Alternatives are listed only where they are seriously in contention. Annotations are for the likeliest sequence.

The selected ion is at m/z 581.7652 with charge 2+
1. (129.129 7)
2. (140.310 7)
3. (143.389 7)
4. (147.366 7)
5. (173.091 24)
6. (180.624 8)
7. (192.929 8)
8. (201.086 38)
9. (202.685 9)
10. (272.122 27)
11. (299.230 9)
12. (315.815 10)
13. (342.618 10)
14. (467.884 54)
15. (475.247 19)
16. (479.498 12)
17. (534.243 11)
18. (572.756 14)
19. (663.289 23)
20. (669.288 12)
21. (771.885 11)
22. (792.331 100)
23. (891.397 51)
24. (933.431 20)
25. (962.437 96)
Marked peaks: y6 (792.331), y8 (962.437), y7 (891.397), b2 (201.086), b3 (272.122), a2 (173.091), y5 (663.289), precursor-H2O^2 (572.756), y4 (534.243)
Rank 1: AEAVEEEETR
How sure: 99%
PTMs: none
Calculated monoisotopic mass: 1161.5150 Da
Explained intensity: 65%
Cleavages seen: 5 of 9
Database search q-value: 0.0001

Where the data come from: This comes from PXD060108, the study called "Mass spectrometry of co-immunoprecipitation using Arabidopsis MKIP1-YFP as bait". Sample organism: Arabidopsis thaliana. Sample details: strain: Col-0; extract: anti-YFP co-immunoprecipitate. Proteins were cut into peptides with trypsin. Which instrument? Q Exactive. Note that fragments of known charge are reported as if singly charged.